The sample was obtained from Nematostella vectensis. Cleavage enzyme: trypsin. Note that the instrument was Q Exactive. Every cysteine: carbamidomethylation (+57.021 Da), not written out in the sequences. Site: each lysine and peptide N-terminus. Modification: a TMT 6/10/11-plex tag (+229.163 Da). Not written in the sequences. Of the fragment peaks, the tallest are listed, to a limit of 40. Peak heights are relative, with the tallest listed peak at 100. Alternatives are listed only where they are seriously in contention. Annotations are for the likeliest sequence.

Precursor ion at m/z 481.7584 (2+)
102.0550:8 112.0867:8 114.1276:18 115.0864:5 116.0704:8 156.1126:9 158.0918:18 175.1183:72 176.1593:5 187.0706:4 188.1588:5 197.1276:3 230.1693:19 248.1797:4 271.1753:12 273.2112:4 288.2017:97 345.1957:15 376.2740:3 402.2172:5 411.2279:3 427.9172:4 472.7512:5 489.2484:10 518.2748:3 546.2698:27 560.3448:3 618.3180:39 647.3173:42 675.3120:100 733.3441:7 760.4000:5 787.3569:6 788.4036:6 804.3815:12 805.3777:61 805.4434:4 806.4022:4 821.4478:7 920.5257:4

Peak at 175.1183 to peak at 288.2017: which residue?
Observed difference: 113.0834. Matching residue: leucine or isoleucine (L/I). Residue mass: 113.0841.

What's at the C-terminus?
Arginine, symbol R.

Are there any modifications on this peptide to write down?
No, there is none to report.

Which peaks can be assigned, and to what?
175.1183 is y1, 288.2017 is y2, 618.3180 is y6, 345.1957 is b1, 402.2172 is b2, 489.2484 is b3, 546.2698 is b4, 675.3120 is b5, 158.0918 is y1-NH3, 271.1753 is y2-NH3, 518.2748 is a4, 647.3173 is a5, 472.7512 is precursor-H2O²⁺, 187.0706 is int(GE), 102.0550 is immonium E, 112.0867 is immonium R-NH3, 230.1693 is tag ion

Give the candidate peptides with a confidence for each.
DGSGEIR
Probability correct: 99%

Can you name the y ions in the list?
y1, y2 and y6.

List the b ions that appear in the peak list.
b1, b2, b3, b4 and b5.